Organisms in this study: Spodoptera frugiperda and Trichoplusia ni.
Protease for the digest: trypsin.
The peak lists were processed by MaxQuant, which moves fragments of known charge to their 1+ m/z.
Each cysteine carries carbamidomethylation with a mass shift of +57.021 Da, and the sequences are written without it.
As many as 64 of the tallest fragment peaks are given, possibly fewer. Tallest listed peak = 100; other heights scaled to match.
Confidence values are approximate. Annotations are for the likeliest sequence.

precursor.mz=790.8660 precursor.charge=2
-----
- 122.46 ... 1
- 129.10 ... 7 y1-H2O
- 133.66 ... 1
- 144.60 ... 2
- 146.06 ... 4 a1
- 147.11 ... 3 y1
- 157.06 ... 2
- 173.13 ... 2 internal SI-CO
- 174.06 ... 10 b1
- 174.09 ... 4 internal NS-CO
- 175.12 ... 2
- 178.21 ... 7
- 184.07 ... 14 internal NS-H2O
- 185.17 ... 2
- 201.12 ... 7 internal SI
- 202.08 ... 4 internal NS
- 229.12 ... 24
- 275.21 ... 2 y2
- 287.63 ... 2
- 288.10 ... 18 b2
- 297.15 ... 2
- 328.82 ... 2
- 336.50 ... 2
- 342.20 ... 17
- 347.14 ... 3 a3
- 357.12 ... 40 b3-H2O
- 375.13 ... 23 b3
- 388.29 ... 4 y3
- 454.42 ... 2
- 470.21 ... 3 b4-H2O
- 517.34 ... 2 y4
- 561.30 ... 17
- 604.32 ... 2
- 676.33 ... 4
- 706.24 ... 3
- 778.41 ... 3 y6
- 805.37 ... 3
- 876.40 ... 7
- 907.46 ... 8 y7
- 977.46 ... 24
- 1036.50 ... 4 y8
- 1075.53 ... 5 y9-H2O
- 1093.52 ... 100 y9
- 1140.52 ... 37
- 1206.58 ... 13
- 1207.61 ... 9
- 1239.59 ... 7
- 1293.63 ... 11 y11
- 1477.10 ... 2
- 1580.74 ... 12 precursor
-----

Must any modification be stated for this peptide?
Affirmative: acetylation on the N-terminus.

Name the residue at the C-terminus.
K, lysine.

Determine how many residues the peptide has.
It contains 13 residues.

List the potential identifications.
[Acetyl]-MNSIGEECTELKK, probability 99%

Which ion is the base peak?
It is y9 at m/z 1093.52: the last 9 residues (GEECTELKK), charge 1+.

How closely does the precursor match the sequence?
m/z (calc) = 790.8684; error = -3.0 ppm.

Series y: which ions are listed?
y1, y2, y3, y4, y6, y7, y8, y9 and y11.